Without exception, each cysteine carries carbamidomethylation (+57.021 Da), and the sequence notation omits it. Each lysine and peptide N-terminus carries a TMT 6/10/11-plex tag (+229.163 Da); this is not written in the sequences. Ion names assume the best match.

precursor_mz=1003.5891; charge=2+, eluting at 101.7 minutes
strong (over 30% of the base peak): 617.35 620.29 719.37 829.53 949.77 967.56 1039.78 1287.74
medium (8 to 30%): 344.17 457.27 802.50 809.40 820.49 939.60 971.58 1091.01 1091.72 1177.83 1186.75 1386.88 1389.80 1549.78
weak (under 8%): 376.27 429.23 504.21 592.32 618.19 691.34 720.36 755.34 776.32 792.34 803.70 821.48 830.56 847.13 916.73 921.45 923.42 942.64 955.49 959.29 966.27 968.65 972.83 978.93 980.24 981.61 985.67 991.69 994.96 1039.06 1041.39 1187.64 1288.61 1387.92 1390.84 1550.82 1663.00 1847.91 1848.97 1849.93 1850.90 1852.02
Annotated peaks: y1 = 376.27 | y2 = 504.21 | y3 = 617.35 | y5 = 829.53 | y6 = 942.64 | y7 = 1039.78 | y8 = 1186.75 | y9 = 1287.74 | y10 = 1386.88 | y11 = 1549.78 | y12 = 1663.00 | b1 = 344.17 | b2 = 457.27 | b3 = 620.29 | b4 = 719.37 | b5 = 820.49 | b6 = 967.56 | b8 = 1177.83 | b10 = 1389.80 | b5-H2O = 802.50 | a2 = 429.23 | a3 = 592.32 | a6 = 939.60 | y3 isotope = 618.19 | b4 isotope = 720.36 | b5 isotope = 821.48 | y5 isotope = 830.56 | b6 isotope = 968.65 | y8 isotope = 1187.64 | y9 isotope = 1288.61 | y10 isotope = 1387.92 | b10 isotope = 1390.84 | y11 isotope = 1550.82
Assignment: NLYVTFPIPDLQK (99%)
PTMs: only the fixed ones
Mass error: -0.9 ppm
Intensity explained: 74%
Bond coverage: 11 of 12
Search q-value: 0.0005
Protein: Insulin-degrading enzyme (IDE, P14735)
Measured neutral mass: 2005.164 Da

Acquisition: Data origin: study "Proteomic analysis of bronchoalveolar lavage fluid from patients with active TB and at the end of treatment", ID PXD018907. In terms of species, the sample is from Homo sapiens. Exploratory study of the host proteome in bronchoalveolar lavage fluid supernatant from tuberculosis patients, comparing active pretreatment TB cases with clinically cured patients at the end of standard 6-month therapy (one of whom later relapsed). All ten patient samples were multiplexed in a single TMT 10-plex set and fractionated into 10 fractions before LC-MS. Recorded for this sample: material: bronchoalveolar lavage fluid supernatant; mixed groups: active TB pretreatment and end of treatment in one TMT set; extract: albumin and IgG depleted, C18 StageTip fractionated peptides; fraction: fraction 8. Peptides were produced with trypsin as the protease. Tandem mass spectra were obtained on Orbitrap Fusion Lumos by means of CID fragmentation. Fragment m/z values are accurate only to about 0.5.